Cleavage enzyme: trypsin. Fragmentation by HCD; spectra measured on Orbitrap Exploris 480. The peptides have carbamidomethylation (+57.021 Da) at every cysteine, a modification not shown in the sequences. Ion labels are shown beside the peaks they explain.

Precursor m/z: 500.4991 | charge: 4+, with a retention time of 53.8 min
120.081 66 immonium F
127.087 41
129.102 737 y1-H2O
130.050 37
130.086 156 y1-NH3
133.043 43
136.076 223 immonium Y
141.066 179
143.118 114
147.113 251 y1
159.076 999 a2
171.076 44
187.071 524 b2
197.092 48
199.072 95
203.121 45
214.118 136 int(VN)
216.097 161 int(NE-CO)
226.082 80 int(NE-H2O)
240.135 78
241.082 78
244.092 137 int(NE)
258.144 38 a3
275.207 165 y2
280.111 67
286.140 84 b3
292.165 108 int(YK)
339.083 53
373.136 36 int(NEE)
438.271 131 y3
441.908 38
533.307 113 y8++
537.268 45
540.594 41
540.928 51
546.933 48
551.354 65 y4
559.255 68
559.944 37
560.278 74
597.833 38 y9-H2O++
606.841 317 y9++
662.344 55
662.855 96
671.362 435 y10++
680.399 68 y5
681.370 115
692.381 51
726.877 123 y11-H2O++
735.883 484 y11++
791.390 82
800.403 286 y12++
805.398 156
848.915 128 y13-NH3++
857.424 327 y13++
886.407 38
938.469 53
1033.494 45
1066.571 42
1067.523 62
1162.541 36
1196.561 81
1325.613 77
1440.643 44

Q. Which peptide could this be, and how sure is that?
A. DAVNEEEFRTQELYKK (confidence 0.99)

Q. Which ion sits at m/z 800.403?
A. The peak at m/z 800.403 belongs to y12++, i.e. the last 12 residues (EEEFRTQELYKK), charge 2+.

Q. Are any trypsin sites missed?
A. Cleavage was missed after R9 and K15, for a total of 2.

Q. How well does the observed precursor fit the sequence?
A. The error is -1.1 ppm relative to the theoretical m/z of 500.4996.